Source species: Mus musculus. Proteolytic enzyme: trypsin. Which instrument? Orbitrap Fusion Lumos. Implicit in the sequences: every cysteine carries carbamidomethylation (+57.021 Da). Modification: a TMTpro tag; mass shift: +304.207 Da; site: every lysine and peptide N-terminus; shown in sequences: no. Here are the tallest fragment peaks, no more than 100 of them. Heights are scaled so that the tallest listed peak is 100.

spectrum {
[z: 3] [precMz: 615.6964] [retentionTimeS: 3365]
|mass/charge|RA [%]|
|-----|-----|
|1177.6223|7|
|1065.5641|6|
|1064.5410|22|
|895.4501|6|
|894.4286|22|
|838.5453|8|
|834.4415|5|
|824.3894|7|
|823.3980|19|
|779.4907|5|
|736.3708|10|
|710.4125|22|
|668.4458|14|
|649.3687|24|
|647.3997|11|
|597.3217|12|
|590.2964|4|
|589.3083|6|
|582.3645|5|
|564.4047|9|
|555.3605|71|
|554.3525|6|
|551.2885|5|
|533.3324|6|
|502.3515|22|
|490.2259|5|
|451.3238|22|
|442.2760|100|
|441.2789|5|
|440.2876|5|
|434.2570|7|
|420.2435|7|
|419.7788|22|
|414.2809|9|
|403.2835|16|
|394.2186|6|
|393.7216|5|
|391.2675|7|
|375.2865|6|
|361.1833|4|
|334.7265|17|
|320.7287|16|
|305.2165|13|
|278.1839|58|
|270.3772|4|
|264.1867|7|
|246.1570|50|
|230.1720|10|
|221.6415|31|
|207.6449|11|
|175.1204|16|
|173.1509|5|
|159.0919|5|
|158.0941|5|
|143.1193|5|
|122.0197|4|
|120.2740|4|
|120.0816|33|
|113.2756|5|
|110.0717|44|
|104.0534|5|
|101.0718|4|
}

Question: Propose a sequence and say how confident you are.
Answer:
1. HLLLGLASFVEDAR: 0.90

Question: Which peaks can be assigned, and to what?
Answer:
175.1204 y1
246.1570 y2
361.1833 y3
490.2259 y4
736.3708 y6
823.3980 y7
894.4286 y8
1064.5410 y10
1177.6223 y11
589.3083 y11++
442.2760 b1
221.6415 b1++
555.3605 b2
278.1839 b2++
668.4458 b3
334.7265 b3++
391.2675 b4++
838.5453 b5
419.7788 b5++
158.0941 y1-NH3
414.2809 a1
110.0717 H immonium
120.0816 F immonium
305.2165 cleaved tag

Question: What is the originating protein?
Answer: Probable cysteine--tRNA ligase, mitochondrial (Cars2, Q8BYM8), residues 350 to 363.

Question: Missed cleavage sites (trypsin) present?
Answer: No site was missed.

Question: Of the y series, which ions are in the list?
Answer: y1, y2, y3, y4, y6, y7, y8, y10 and y11.

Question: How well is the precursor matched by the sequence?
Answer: Since the calculated m/z is 615.6900, the error works out to +10.4 ppm.